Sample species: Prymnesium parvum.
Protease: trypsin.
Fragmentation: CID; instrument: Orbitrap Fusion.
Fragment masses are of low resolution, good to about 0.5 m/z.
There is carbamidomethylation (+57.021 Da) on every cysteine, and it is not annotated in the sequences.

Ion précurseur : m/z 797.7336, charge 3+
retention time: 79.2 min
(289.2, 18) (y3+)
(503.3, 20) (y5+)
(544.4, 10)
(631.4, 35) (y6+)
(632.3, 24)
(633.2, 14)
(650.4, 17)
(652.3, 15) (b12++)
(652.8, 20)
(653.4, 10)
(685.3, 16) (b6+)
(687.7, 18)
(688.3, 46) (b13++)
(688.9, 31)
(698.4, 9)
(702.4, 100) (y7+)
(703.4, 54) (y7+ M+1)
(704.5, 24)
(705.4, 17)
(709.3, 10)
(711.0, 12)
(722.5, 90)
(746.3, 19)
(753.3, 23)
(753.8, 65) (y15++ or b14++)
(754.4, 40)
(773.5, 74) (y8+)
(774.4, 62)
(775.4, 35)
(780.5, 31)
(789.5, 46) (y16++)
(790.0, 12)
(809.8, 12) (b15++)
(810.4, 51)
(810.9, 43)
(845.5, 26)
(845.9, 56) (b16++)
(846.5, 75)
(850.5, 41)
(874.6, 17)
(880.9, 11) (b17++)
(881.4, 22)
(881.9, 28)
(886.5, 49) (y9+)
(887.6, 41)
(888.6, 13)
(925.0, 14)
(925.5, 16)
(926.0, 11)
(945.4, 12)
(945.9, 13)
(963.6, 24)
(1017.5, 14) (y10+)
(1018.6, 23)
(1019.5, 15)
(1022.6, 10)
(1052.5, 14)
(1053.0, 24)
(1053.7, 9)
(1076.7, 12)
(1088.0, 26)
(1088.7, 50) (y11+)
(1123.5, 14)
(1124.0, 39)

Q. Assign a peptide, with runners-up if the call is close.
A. VKADRDEASPYAAMLAAQDVAAK
Conf.: 0.99
Lower-ranked matches: none

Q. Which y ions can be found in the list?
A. y3, y5, y6, y7, y8, y9, y10, y11 and y16.